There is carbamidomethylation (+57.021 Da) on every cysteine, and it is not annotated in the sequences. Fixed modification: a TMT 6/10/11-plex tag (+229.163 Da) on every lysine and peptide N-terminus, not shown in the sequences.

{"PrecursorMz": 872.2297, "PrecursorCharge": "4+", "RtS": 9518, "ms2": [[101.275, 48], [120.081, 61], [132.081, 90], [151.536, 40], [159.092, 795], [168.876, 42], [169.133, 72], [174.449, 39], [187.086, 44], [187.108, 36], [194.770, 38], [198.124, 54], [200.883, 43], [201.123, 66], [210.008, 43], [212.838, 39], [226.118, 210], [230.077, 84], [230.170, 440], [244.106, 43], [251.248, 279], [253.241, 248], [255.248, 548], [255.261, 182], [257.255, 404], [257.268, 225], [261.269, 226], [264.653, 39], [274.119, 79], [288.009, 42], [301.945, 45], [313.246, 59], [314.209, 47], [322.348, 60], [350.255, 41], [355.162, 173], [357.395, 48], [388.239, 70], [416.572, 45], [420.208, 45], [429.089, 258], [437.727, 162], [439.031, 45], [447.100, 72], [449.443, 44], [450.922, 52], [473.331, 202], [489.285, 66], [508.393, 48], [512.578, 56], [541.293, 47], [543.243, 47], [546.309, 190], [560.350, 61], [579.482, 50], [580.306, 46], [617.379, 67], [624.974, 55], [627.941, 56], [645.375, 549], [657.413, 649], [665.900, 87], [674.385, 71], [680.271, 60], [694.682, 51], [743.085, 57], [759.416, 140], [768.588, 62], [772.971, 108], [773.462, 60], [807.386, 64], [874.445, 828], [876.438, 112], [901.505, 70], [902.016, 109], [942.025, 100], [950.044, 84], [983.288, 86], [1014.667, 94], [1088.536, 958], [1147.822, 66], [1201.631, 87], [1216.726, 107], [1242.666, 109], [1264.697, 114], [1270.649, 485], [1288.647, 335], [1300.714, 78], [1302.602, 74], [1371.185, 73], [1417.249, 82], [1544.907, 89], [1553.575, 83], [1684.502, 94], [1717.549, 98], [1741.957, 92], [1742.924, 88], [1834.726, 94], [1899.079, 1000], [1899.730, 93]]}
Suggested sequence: GTTGVNDVDISWIPQETLNAMKPSPK
Reliability: almost certain
Modified residues: only the fixed ones
Elemental formula: C146[13C]12H256N35[15N]3O47S
Cleavages seen: 18 of 25
Protein: Translocon-associated protein subunit alpha (A0A3Q2CJN0)
Species: Cyprinodon variegatus
Stretches of unproven order: G1-T2, V8-D9, W12-I13, Q15-E16, T17-L18, A20-M21, P25-K26
Assignments:
159.092	immonium W
198.124	internal-PQ-CO
201.123	internal-IS
226.118	internal-PQ
230.077	internal-ND
230.170	whole tag
274.119	internal-SW
355.162	internal-PQE
388.239	b2
473.331	y2
489.285	b3
546.309	b4
560.350	y3
617.379	a5
645.375	b5
657.413	y4
665.900	y8++
674.385	internal-NAMK
759.416	b6
772.971	y10++
874.445	b7
901.505	y12++
950.044	y13++
1014.667	y5
1088.536	b9
1201.631	b10
1216.726	y7
1270.649	b11-H2O
1288.647	b11
1544.907	y10
1899.079	y13

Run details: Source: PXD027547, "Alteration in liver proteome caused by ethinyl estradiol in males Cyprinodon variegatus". Source organism: Cyprinodon variegatus. Recorded for this sample: run type: fraction series; material: liver; sex: male; TMT mix: 5 ethinyl estradiol 100 ng/L pools and 5 solvent control (DMSO) pools; time: 7 days exposure. Digestion: trypsin. Data were collected on LTQ Orbitrap Elite.